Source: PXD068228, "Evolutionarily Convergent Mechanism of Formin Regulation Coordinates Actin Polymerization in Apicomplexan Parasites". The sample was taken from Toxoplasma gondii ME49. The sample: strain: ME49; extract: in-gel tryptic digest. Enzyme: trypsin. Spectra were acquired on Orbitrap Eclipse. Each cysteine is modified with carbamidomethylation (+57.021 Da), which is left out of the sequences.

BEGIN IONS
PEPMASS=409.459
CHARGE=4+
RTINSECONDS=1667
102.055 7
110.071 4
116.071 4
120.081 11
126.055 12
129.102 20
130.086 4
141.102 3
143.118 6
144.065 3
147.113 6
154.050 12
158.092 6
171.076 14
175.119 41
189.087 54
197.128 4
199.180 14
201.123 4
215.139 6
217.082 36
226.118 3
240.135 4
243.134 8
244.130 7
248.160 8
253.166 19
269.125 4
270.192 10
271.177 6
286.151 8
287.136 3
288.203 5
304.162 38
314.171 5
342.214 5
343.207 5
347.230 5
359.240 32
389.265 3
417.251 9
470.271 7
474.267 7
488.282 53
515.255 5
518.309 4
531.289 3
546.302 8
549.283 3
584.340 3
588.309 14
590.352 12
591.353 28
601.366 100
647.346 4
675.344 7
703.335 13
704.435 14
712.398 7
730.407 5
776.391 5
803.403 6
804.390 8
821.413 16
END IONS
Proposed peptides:
  LRFEEEKDGGGLER (secure)
Modifications: none
Calculated mass: 1633.8060 Da
Share of listed intensity explained: 28%
Backbone bonds with an ion: 10 of 13
Observed mass: 1633.807 Da
Residues the ladder does not order: L1-R2, F3-E4, G11-L12
Fragment matches: imm. E (102.055) | imm. F (120.081) | y1-NH3 (158.092) | y1 (175.119) | b2-NH3 (253.166) | b2 (270.192) | y2-H2O (286.151) | y2-NH3 (287.136) | y2 (304.162) | a3 (389.265) | y4 (474.267) | b8-H2O²⁺ (515.255) | a4 (518.309) | y5 (531.289) | b4 (546.302) | y6 (588.309) | a5 (647.346) | b5 (675.344) | y7 (703.335) | a6 (776.391) | b6 (804.390)